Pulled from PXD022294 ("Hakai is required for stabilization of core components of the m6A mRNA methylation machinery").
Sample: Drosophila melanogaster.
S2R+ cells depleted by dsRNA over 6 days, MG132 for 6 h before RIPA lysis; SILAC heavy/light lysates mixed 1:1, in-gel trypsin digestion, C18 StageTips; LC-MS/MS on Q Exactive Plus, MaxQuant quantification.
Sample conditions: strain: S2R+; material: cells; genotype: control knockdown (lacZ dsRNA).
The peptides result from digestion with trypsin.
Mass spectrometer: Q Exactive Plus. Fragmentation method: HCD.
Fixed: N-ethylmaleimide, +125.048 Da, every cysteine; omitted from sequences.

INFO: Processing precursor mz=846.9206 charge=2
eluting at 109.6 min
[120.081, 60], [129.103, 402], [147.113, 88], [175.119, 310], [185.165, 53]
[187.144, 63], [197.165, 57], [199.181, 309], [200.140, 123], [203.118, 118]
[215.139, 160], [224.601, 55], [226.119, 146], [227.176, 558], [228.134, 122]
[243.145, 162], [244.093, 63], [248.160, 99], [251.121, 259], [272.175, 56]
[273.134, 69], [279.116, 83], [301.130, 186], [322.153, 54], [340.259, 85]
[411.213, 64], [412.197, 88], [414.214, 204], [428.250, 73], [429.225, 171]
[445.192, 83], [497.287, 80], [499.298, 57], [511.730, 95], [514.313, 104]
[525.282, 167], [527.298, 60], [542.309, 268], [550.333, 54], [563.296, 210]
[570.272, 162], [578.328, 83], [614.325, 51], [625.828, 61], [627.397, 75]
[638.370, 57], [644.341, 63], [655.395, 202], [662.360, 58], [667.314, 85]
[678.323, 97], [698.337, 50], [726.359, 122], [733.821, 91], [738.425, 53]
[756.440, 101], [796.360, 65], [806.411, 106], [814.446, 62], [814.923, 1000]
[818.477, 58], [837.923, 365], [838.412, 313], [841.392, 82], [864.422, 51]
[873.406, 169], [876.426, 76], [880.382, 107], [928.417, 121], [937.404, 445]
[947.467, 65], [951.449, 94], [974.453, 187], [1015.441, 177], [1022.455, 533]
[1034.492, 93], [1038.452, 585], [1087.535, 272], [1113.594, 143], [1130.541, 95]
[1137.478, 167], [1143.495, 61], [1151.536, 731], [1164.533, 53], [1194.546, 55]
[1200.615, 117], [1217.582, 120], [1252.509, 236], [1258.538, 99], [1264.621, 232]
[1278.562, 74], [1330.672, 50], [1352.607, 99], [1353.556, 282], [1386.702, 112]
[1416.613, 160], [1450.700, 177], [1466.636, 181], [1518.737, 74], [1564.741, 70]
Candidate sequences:
* KNWILTGSDDM[Oxidation]QIR [near certain]
Modified residues: oxidation on M11
Calculated monoisotopic mass: 1691.8301 Da
Bonds covered: 10 of 13
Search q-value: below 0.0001
Organism: Drosophila melanogaster
Order not shown by the fragments: S8-D9, M11-I13
Marked peaks: {"175.119": "y1+", "226.119": "b2-NH3+", "243.145": "b2+", "411.213": "b3-H2O+", "412.197": "b3-NH3+", "414.214": "int NWI", "429.225": "b3+", "499.298": "y4-CH4SO+", "514.313": "a4+", "525.282": "b4-NH3+", "527.298": "int NWIL", "542.309": "b4+", "563.296": "y4+", "614.325": "y5-CH4SO+", "627.397": "a5+", "638.370": "b5-NH3+", "655.395": "b5+", "678.323": "y5+", "738.425": "b6-H2O+", "756.440": "b6+", "814.923": "prec-CH4SO++", "837.923": "prec-H2O++", "838.412": "prec-NH3++", "873.406": "y8-CH4SO+", "880.382": "y7+", "937.404": "y8+", "974.453": "y9-CH4SO+", "1038.452": "y9+", "1087.535": "y10-CH4SO+", "1130.541": "b10+", "1151.536": "y10+", "1200.615": "y11-CH4SO+", "1264.621": "y11+", "1386.702": "y12-CH4SO+", "1450.700": "y12+", "1518.737": "b13+", "1564.741": "y13+"}
Likely also present: FMGTDQSSDGVTFM[Oxidation]R, charge 2, m/z 847.86; its peaks: b2+ 279.116, y2+ 322.153, y4+ 570.272, y6+ 726.359, y7+ 841.392, y8+ 928.417, y11+ 1258.538, y13+ 1416.613